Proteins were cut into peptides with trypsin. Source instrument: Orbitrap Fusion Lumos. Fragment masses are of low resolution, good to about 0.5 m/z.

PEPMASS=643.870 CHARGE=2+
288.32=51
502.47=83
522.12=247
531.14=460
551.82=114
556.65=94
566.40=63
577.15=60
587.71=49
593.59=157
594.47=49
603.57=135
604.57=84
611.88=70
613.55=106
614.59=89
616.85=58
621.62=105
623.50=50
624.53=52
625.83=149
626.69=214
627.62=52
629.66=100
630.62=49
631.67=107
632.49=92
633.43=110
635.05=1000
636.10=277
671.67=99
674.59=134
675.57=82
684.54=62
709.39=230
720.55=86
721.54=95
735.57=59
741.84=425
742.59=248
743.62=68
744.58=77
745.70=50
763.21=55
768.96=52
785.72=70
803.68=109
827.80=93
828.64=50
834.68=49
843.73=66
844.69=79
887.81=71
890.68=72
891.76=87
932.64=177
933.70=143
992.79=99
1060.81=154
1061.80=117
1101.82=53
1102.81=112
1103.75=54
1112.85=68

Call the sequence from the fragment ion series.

The 2+ precursor at m/z 643.870 corresponds to a neutral mass of 1285.725 Da.

y series, reading in from the C-terminus, initial value water plus a proton (19.018):
y2 288.32: +269.30 = a gap that fits L/I + R (order open)
y4 502.47: +214.15 = a gap that fits D + V, or L/I + T (order open)
y5 603.57: +101.10 = T
y6 674.59: +71.02 = A
y7 803.68: +129.09 = E
y8 932.64: +128.96 = E
y9 1060.81: +128.17 = K/Q
Delta mass, final y ion to intact peptide (MH+): 225.92 = a gap that fits E + P, or L/I + L/I (order open)

b series, N-terminal residue first, counted from a proton (1.007):
b? 613.55: +612.54 = residues not identified by this step
b? 684.54: +70.99 = A
b? 1112.85: +428.31 = residues not identified by this step
Subtract the last b ion from the whole peptide (MH+, less water): 155.87 = R

The complement of y 288.32 lies 113.43 from b 1112.85: L/I

Reading, N- to C-terminus: <225.92>(K/Q)EEAT<214.15>LR (unresolved stretches are given as masses). L is written for L/I.

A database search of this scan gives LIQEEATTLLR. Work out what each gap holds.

- LI: calculated 226.168, observed 225.92
- TL: calculated 214.132, observed 214.15
Its calculated mass is 1285.724 Da, and the precursor gives 1285.725.

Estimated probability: 99%
Annotation:
ion	m/z
p-H2O²⁺	635.05
y9²⁺	531.14
y8	932.64
y9	1060.81
y5	603.57
y6	674.59
y9 13C	1061.80
y7	803.68
b5	613.55
y4	502.47
b10	1112.85
b6	684.54
y2	288.32
y10²⁺	587.71